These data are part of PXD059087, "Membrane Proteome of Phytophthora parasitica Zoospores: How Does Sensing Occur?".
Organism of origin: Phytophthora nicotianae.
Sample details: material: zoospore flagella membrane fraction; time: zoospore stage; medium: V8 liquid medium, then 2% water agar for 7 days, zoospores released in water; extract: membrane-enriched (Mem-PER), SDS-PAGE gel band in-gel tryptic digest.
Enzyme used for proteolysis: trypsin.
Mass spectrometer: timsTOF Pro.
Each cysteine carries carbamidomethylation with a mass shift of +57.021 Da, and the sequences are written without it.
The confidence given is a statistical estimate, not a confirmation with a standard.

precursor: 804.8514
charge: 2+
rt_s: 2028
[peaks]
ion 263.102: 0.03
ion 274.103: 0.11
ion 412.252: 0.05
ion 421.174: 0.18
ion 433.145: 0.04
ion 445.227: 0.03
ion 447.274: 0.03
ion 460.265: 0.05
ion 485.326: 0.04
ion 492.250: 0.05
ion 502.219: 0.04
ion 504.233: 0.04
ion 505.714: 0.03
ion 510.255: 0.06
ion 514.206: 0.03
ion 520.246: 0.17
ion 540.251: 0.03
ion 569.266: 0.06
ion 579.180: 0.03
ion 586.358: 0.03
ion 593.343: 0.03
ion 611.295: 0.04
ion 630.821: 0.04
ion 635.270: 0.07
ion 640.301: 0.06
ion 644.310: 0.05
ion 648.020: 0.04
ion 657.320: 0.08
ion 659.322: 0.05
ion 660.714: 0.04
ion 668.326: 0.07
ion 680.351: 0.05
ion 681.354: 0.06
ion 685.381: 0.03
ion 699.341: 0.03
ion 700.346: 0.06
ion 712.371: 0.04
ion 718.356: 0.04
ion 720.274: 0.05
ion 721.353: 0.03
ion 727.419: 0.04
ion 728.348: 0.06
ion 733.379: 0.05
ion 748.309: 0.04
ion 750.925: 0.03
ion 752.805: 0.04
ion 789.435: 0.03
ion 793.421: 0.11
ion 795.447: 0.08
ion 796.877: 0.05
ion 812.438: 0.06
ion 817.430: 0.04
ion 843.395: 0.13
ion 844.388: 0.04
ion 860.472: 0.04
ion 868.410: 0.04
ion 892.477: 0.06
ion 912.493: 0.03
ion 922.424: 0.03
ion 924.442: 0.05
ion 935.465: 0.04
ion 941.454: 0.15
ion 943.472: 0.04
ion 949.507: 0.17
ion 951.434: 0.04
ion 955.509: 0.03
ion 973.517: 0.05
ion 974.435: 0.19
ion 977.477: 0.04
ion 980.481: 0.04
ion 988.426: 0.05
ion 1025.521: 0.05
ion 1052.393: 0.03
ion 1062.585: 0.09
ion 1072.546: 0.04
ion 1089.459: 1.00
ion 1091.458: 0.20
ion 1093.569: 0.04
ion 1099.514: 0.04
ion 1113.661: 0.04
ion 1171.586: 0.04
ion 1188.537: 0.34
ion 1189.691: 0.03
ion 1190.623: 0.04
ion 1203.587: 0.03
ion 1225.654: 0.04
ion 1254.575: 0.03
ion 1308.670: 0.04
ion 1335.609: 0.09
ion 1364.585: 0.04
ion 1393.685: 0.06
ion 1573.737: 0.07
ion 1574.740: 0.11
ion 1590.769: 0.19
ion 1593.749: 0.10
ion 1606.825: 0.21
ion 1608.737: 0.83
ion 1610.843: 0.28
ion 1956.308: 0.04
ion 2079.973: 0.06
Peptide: SADFVDMDAFEYAK
Posterior probability: 99%
Other possibilities: none close
Modifications: none
Error: +4.3 ppm
Share of listed intensity explained: 32%
Cleavages seen: 8 of 13
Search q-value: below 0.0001
Order not shown by the fragments: S1-D3, E11-K14
Peaks accounted for: 1089.459 = y9, 1188.537 = y10, 974.435 = y8, 421.174 = b4, 520.246 = b5, 843.395 = y7, 274.103 = b3, 1335.609 = y11, 657.320 = y5, 635.270 = b6, 728.348 = y6, 640.301 = y5-NH3, 510.255 = y4, 492.250 = y4-H2O, 748.309 = b7-H2O, 752.805 = y13-NH3++